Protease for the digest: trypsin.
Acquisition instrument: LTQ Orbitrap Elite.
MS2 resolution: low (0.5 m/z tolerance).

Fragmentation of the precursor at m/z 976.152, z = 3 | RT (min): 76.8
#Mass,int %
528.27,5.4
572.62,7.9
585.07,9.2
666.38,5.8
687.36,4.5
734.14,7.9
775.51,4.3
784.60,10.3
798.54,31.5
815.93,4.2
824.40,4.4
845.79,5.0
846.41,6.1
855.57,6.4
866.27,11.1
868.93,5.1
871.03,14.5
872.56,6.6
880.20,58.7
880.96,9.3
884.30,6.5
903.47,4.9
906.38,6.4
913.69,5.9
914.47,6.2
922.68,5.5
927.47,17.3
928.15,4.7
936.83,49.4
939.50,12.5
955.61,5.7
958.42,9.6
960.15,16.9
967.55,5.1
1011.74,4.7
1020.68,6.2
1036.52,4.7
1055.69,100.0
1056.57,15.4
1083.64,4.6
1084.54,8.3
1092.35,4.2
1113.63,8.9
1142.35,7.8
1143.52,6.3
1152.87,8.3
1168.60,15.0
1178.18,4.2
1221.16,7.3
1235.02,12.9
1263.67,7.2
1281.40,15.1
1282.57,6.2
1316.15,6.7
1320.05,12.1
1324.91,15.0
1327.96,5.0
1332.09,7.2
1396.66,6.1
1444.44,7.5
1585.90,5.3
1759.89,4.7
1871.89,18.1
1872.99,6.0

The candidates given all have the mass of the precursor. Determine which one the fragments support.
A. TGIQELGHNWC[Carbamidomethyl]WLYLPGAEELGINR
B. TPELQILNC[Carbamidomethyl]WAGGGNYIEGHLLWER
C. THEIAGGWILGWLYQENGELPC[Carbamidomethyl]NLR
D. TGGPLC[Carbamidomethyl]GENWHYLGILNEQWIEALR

A

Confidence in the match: confident
What each peak is:
- y10, 1055.69
- b14++, 880.20
- b15++, 936.83
- b13++, 798.54
- b15, 1871.89
- b15-H2O++, 927.47
- y10 iso1, 1056.57
- y11, 1168.60
- b14-H2O++, 871.03
- b21++, 1235.02
- b23++, 1320.05
- y9, 958.42
- y11++, 585.07
- b19++, 1113.63
- b15 iso1, 1872.99
- y12++, 666.38
- y10++, 528.27
- b20++, 1178.18
- y14++, 815.93